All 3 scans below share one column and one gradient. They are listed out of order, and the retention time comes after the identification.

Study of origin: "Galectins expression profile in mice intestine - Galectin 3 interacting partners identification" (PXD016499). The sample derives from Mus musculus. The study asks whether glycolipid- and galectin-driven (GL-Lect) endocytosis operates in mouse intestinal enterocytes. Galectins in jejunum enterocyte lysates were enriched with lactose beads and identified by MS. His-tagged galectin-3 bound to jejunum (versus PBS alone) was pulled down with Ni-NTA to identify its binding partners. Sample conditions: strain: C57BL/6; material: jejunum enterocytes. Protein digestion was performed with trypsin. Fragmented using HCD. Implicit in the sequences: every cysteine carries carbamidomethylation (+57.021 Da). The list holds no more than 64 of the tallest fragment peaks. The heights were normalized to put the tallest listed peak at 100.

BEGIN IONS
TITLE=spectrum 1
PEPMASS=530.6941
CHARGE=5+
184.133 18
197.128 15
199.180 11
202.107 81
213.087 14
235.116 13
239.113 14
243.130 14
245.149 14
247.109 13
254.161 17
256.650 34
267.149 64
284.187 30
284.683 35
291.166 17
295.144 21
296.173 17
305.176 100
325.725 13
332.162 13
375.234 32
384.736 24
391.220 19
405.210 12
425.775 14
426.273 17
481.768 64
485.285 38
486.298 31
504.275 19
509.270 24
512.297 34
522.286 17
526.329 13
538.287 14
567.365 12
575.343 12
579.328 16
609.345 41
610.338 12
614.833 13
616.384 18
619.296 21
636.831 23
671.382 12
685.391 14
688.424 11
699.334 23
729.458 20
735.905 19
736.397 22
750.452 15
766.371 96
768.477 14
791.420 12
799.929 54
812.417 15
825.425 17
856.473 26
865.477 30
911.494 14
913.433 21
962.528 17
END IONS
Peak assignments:
| m/z | ion |
|---|---|
| 254.161 | b2 |
| 256.650 | y4 2+ |
| 296.173 | y5-H2O 2+ |
| 305.176 | y5 2+ |
| 375.234 | y3 |
| 391.220 | b3 |
| 512.297 | y4 |
| 538.287 | b4 |
| 609.345 | y5 |
| 614.833 | b10 2+ |
| 671.382 | b11 2+ |
| 735.905 | b12 2+ |
| 791.420 | b13-NH3 2+ |
| 799.929 | b13 2+ |
| 825.425 | y7 |
| 856.473 | b14 2+ |
Rank 1: RPHFLQLQAHLEQLLTDPHSLR (very strong, 99%)
RT: 67.5 min

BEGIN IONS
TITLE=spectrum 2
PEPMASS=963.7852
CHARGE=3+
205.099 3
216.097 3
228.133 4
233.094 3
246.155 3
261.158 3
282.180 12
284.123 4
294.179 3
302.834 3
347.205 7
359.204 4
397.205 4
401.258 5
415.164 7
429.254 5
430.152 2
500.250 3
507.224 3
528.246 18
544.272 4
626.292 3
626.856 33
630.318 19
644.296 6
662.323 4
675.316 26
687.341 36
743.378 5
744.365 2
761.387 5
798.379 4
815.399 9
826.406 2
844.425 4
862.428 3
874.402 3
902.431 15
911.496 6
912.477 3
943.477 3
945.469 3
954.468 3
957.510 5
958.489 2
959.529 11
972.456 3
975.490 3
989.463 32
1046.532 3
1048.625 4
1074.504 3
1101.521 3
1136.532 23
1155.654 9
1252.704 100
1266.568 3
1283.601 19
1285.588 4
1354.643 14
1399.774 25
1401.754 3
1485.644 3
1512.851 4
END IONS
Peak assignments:
| m/z | ion |
|---|---|
| 205.099 | a2 |
| 216.097 | int. QS |
| 233.094 | b2 |
| 246.155 | y2 |
| 284.123 | int. PGE |
| 347.205 | y3 |
| 630.318 | y6 |
| 662.323 | b6 |
| 687.341 | y7 |
| 743.378 | b7-H2O |
| 744.365 | b7-NH3 |
| 761.387 | b7 |
| 798.379 | y8-NH3 |
| 815.399 | y8 |
| 844.425 | b8-H2O |
| 862.428 | b8 |
| 902.431 | y9 |
| 957.510 | b9-H2O |
| 958.489 | b9-NH3 |
| 989.463 | y10 |
| 1136.532 | y11 |
| 1266.568 | y12-NH3 |
| 1283.601 | y12 |
| 1354.643 | y13 |
Rank 1: TMTQSLVTLAEDNMAFFSSQGPGETAR (very strong, 99%)
Apparently also in the isolation window: MDPALFPPVPLFSGVPSR [z=2] - y3 359.204, b4 415.164, b5 528.246, b6 675.316, y9 959.529, y11 1155.654, y12 1252.704, y13 1399.774, y14 1512.851
RT: 103.1 min

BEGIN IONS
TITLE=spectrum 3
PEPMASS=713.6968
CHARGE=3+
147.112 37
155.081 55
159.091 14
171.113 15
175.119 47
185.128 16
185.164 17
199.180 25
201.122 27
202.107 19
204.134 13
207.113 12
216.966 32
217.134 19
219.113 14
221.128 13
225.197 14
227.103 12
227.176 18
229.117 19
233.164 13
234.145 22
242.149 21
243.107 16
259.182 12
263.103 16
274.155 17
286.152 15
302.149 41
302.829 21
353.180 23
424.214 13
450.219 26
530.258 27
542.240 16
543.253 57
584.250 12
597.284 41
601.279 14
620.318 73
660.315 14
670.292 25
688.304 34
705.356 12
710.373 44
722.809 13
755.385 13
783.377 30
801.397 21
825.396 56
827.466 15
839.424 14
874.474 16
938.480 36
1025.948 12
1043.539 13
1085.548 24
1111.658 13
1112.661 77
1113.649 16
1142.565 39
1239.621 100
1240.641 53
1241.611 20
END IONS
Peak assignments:
| m/z | ion |
|---|---|
| 147.112 | y1 |
| 155.081 | int. PG |
| 201.122 | int. SL |
| 229.117 | int. ID |
| 234.145 | y2 |
| 242.149 | b2 |
| 302.149 | int. PGF |
| 353.180 | b3-NH3 |
| 424.214 | b4-NH3 |
| 450.219 | y4 |
| 530.258 | int. PGFID |
| 584.250 | b5-NH3 |
| 597.284 | y5 |
| 601.279 | b5 |
| 620.318 | y11 2+ |
| 660.315 | a6 |
| 670.292 | b6-H2O |
| 688.304 | b6 |
| 710.373 | y6 |
| 783.377 | b7-H2O |
| 801.397 | b7 |
| 825.396 | y7 |
| 938.480 | y8 |
| 1085.548 | y9 |
| 1142.565 | y10 |
| 1239.621 | y11 |
Rank 1: QLQACSLVPGFIDIFSESK (very strong, 99%)
RT: 102.5 min